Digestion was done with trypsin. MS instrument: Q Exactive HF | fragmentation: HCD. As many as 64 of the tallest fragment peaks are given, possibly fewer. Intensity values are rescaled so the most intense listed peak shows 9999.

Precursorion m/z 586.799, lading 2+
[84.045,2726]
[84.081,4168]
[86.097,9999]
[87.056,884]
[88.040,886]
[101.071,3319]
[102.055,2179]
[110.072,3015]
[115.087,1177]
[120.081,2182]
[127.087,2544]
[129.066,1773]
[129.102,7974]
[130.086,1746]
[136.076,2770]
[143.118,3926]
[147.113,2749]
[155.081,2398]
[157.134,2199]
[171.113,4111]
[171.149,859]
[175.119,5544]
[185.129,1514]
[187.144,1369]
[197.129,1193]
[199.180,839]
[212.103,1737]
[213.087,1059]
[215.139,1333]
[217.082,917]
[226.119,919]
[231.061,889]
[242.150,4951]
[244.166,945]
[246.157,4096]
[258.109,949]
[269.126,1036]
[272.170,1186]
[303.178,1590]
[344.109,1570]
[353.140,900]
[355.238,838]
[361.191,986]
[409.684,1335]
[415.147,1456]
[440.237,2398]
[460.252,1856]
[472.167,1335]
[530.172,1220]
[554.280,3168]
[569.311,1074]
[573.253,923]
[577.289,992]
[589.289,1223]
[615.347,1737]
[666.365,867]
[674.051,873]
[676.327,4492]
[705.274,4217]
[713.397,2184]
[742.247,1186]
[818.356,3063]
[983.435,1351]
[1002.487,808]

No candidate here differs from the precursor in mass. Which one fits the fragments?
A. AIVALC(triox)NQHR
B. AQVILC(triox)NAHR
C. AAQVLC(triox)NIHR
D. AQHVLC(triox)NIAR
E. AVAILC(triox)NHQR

Answer: E, AVAILC(triox)NHQR. Matched ions (b and y): 9 for A, 2 for B, 1 for C, 2 for D and 12 for E.

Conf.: 90%
Peak assignments: y1 (175.119), y2 (303.178), y3 (440.237), y4 (554.280), y5 (705.274), y5^2+ (353.140), y6 (818.356), y6^2+ (409.684), y8 (1002.487), b2 (171.113), b3 (242.150), b4 (355.238), a2 (143.118), immonium Q-NH3 (84.045), immonium L/I (86.097), immonium N (87.056), immonium Q (101.071), immonium H (110.072)